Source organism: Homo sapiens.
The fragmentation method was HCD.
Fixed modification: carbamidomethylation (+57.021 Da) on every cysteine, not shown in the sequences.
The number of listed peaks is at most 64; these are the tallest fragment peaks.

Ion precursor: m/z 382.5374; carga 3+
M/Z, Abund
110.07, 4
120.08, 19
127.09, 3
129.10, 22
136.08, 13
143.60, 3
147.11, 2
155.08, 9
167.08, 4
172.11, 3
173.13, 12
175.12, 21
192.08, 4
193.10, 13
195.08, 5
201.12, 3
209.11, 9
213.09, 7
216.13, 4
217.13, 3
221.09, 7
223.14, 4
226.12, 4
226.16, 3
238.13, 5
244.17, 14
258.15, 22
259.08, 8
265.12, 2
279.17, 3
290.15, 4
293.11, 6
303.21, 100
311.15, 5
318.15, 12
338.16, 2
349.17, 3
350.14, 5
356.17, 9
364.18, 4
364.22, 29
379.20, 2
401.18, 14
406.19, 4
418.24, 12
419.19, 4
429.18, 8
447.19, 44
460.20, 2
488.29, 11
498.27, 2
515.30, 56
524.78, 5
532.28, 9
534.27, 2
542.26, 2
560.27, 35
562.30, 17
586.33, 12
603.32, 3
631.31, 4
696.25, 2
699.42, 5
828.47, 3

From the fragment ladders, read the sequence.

The precursor, m/z 382.5374 with charge state 3+, has neutral mass 1144.590 Da.

Starting from water plus a proton (19.018), the y series reads from the C-terminus:
y1 175.12: +156.10 = R
y2 303.21: +128.09 = K
y3 418.24: +115.03 = D
y4 515.30: +97.06 = P
y5 586.33: +71.03 = A
y6 699.42: +113.09 = L/I
y7 828.47: +129.05 = E
From: last y ion; to: whole peptide (MH+); difference: 317.13 = a gap consistent with M + W

b series, N-terminal end first, starting from the mass of a proton (1.007):
b2 155.08: +154.07 = a gap consistent with G + P
b3 318.15: +163.07 = Y
b4 447.19: +129.04 = E
b5 560.27: +113.08 = L/I
b6 631.31: +71.04 = A

These steps get as far as [154.07 Da]YELAPDKR, leaving the gaps open. I and L are not distinguished.

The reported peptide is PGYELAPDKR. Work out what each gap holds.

154.07 Da is PG, whose residues add up to 154.074.
Peptide mass: 1144.588 Da (calculated).

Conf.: 0.99
Peak identities: 303.21 y2 | 515.30 y4 | 447.19 b4 | 560.27 b5 | 258.15 y4 2+ | 175.12 y1 | 193.10 int(GY-CO) | 136.08 Imm-Y | 418.24 y3 | 586.33 y5 | 318.15 b3 | 155.08 b2 | 532.28 a5 | 429.18 b4-H2O | 221.09 int(GY) | 213.09 int(PD) | 293.11 int(YE) | 524.78 y9 2+ | 350.14 int(GYE) | 699.42 y6 | 290.15 a3 | 631.31 b6 | 419.19 a4 | 127.09 a2 | 603.32 a6 | 828.47 y7 | 143.60 y2-NH3 2+ | 542.26 b5-H2O | 265.12 int(YE-CO) | 498.27 y4-NH3